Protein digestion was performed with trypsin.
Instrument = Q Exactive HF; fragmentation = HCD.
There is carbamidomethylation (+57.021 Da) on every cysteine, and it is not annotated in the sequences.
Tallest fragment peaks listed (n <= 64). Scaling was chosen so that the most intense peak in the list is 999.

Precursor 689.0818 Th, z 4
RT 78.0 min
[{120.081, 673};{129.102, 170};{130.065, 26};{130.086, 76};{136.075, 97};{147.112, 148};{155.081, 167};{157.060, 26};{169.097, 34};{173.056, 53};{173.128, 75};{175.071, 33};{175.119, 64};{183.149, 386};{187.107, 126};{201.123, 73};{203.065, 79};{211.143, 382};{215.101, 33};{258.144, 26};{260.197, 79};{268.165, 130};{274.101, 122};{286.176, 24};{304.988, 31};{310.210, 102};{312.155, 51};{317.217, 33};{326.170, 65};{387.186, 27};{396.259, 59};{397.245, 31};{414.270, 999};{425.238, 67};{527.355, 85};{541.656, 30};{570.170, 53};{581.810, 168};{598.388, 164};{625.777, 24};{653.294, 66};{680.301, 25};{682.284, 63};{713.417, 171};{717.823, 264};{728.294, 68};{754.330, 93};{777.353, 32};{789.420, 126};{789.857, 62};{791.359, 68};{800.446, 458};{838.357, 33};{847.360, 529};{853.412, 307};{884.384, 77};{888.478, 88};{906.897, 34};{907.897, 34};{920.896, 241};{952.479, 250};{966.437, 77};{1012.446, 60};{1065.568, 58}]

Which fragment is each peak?
120.081 immonium F
129.102 y1-H2O
130.086 y1-NH3
147.112 y1
155.081 int(PG)
173.128 int(LS-CO)
175.071 int(SD-CO)
183.149 int(IP-CO)
201.123 int(LS)
203.065 int(SD)
211.143 int(IP)
260.197 y2
268.165 int(IPG)
274.101 int(SDA)
317.217 y3
387.186 int(LSDA)
396.259 y4-H2O
397.245 y4-NH3
414.270 y4
527.355 y5
598.388 y6
680.301 b13-NH3(2+)
682.284 b7
713.417 y7
754.330 b14(2+)
789.857 b15(2+)
800.446 y8
838.357 b16-H2O(2+)
847.360 b16(2+)
920.896 b17(2+)
966.437 b9
1012.446 b19-NH3(2+)

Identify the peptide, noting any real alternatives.
GSDPSTHQRPPSEMADFLSDAIPGLK - 0.99